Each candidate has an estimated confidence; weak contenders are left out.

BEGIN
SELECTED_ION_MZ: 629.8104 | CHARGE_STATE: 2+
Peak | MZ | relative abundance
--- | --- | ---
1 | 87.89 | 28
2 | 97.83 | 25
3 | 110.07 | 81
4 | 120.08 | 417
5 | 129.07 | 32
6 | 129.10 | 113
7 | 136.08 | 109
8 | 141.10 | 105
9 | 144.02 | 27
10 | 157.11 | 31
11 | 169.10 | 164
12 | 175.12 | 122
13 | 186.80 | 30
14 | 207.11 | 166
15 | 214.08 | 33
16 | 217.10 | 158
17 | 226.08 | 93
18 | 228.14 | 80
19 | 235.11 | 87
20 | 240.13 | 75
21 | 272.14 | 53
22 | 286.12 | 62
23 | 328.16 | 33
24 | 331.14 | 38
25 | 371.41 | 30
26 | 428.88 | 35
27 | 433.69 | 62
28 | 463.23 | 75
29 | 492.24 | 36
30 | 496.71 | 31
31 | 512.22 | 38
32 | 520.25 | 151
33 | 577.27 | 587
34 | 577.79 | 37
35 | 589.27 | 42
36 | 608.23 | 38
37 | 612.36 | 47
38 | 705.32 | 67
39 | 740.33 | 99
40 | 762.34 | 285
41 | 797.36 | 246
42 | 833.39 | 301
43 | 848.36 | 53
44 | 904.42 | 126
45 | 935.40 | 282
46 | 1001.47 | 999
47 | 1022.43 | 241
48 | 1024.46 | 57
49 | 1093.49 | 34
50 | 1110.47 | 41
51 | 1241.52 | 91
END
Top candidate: SGLPAAGSSNNQR
Estimated confidence: very high, 99%
Mods: none | Chemical formula: C49H83N19O20 | Precursor error: +0.1 ppm | Backbone bonds with an ion: 6 of 12 | Observed mass: 1257.606 Da
Ion assignments: 175.12 = y1 +R | 705.32 = y6 | 762.34 = y7 +G | 833.39 = y8 +A | 904.42 = y9 +A | 1001.47 = y10 +P | 157.11 = y1-H2O | 492.24 = y10-H2O++ | 240.13 = b3-H2O

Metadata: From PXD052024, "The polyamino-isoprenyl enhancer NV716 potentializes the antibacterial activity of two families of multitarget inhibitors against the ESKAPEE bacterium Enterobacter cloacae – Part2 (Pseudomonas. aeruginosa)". The sample was prepared from Pseudomonas aeruginosa BWHPSA046. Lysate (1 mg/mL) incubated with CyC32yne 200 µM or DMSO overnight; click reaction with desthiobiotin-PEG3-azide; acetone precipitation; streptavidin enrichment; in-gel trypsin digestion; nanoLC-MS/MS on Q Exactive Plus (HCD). Enzymatic digestion was performed using trypsin. Spectra from Q Exactive Plus. Processing: isotope clusters collapsed and converted to charge 1; other peaks left as measured.